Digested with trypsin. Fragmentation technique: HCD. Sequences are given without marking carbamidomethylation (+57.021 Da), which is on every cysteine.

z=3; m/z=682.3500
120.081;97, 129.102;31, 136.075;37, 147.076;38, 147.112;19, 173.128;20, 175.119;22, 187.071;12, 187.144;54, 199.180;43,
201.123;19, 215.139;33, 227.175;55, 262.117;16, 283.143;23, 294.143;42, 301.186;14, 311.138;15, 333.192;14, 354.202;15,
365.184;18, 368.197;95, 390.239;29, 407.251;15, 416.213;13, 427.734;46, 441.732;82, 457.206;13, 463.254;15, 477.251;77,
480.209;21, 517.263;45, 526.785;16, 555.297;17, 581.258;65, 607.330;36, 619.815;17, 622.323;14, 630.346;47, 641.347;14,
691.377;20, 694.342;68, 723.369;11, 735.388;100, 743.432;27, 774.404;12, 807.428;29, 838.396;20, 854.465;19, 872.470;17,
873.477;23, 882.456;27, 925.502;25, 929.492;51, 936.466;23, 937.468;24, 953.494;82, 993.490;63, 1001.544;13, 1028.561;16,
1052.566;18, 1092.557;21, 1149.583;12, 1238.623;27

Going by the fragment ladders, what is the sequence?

Precursor m/z 682.3500 at 3+ works out to 2044.028 Da neutral mass.

y ions in order from the C-terminus, measured from water plus a proton (19.018):
y1 147.112: +128.094 = K
y3 365.184: +218.072 = a gap consistent with A + M(+15.99), or M + S
y4 480.209: +115.025 = D
y5 581.258: +101.049 = T
y6 694.342: +113.084 = L/I
y7 807.428: +113.086 = L/I
y8 936.466: +129.038 = E
y9 993.490: +57.024 = G
y10 1092.557: +99.067 = V
Delta (MH+ - last y): 952.48 = a gap, not read here

Reading the b ions from the N-terminus, with a proton (1.007) as the start:
b? 407.251: +406.244 = a gap, not read here
b? 607.330: +200.079 = a gap consistent with A + E
b? 735.388: +128.058 = Q
b? 882.456: +147.068 = F
b? 953.494: +71.038 = A
b? 1052.566: +99.072 = V
b? 1238.623: +186.057 = a gap consistent with A + D, or E + G

That gives {406.244}{200.079}QFAVGELLTD{218.072}K; these steps do not settle the rest. L is written for L/I.

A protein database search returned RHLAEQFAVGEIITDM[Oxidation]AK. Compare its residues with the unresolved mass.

RHL weighs 406.244, for the gap of 406.244.
AE weighs 200.080, for the gap of 200.079.
M[Oxidation]A weighs 218.073, for the gap of 218.072.
Total: 2044.041 Da calculated, 2044.028 Da from the precursor.

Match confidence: 99%
Fragment annotation: 120.081 [immonium F]; 129.102 [y1-H2O]; 147.112 [y1]; 187.071 [int(GE)]; 187.144 [int(IT-CO)]; 199.180 [int(II-CO)]; 201.123 [y2-NH3]; 215.139 [int(IT)]; 227.175 [int(II)]; 301.186 [y3-CH4SO]; 365.184 [y3]; 368.197 [b6 2+]; 407.251 [b3]; 416.213 [y4-CH4SO]; 441.732 [b7 2+]; 477.251 [b8 2+]; 480.209 [y4]; 517.263 [y5-CH4SO]; 526.785 [b9 2+]; 555.297 [b10 2+]; 581.258 [y5]; 607.330 [b5]; 619.815 [b11 2+]; 630.346 [y6-CH4SO]; 694.342 [y6]; 735.388 [b6]; 743.432 [y7-CH4SO]; 807.428 [y7]; 854.465 [a7]; 872.470 [y8-CH4SO]; 882.456 [b7]; 925.502 [a8]; 929.492 [y9-CH4SO]; 936.466 [y8]; 937.468 [y8 13C]; 953.494 [b8]; 993.490 [y9]; 1028.561 [y10-CH4SO]; 1052.566 [b9]; 1092.557 [y10]; 1238.623 [b11]